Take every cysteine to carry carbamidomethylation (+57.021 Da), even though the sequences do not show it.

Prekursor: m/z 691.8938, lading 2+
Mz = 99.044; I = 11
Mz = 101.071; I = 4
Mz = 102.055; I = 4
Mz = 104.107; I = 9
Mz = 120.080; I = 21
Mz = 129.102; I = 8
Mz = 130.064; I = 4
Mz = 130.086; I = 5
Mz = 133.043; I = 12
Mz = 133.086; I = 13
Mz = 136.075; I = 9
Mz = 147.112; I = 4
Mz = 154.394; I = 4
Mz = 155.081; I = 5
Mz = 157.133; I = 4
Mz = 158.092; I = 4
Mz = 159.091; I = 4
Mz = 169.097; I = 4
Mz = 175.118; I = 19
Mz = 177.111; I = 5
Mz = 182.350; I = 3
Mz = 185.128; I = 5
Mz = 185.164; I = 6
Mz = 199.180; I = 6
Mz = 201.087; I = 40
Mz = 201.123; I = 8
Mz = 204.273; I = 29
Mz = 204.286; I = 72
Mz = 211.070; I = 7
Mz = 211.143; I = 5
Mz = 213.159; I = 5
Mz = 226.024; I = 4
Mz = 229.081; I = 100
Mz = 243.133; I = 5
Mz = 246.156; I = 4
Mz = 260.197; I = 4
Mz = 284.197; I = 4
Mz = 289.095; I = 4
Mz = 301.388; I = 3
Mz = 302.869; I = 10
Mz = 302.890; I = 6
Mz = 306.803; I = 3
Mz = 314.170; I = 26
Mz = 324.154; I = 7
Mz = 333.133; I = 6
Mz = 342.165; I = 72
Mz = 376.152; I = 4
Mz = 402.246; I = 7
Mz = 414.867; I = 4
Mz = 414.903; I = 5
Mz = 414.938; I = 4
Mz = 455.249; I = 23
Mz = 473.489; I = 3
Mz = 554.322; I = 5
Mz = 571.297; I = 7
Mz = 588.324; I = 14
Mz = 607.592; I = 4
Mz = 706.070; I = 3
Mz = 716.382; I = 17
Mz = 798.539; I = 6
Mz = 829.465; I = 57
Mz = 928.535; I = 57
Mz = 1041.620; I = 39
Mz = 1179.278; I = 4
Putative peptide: (ac)-DALLVIQWNIR
Posterior probability: 65%
Alternative assignments: another sequence or form, probability 35%
Precursor neutral mass: 1381.773 Da
Interpreted peaks: 101.07 Imm-Q; 157.13 int AL-CO; 158.09 y1-NH3; 159.09 Imm-W; 175.12 y1; 185.13 int AL; 185.16 int LV-CO; 201.09 a2; 211.07 b2-H2O; 213.16 int LV; 229.08 b2; 314.17 a3; 324.15 b3-H2O; 342.17 b3; 402.25 y3; 455.25 b4; 554.32 b5; 571.30 y4-NH3; 588.32 y4; 716.38 y5; 829.47 y6; 928.54 y7; 1041.62 y8

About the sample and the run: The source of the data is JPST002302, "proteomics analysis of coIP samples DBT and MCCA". This sample is of Mus musculus origin. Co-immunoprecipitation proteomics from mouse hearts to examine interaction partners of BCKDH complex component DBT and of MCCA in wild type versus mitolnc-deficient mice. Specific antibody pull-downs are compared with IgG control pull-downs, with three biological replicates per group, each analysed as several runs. Conditions of this sample: treatment: anti-MCCA antibody pull-down. Protease used: trypsin. Fragmentation by HCD; spectra measured on Q Exactive.